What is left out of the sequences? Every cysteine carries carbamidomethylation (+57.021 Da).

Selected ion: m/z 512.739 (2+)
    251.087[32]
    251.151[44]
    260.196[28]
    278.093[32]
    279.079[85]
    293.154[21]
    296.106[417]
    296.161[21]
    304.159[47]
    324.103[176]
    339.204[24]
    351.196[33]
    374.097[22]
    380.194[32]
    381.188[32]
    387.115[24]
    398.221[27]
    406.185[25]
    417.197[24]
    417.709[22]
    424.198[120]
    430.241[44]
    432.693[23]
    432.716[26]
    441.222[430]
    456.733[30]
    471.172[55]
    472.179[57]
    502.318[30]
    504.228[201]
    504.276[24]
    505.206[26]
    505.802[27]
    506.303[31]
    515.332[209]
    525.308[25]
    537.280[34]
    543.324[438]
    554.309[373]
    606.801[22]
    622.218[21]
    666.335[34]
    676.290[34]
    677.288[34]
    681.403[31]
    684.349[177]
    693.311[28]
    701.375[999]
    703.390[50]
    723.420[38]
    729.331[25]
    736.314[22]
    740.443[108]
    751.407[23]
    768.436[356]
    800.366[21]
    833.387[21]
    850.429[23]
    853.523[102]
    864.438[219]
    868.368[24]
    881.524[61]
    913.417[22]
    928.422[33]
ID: CYFLHER, secure
Molecular formula: C46H65N13O12S | Explained intensity: 57% | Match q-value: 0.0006
Labelled peaks: 701.375 = y5, 441.222 = y3, 296.106 = a2, 554.309 = y4, 864.438 = y6, 504.228 = prec-NH3++, 684.349 = y5-NH3, 324.103 = b2, 424.198 = y3-NH3, 471.172 = b3, 304.159 = y2, 251.151 = internal LH, 537.280 = y4-NH3, 351.196 = y5++, 380.194 = internal LHE, 398.221 = internal FLH

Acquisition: Source species: Adineta vaga. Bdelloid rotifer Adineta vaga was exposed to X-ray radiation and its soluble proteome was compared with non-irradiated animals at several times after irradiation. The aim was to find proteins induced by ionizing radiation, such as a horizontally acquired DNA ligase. Conditions of this sample: material: whole animal soluble protein extract. Digestion protease: trypsin. Analysis was carried out on timsTOF Pro.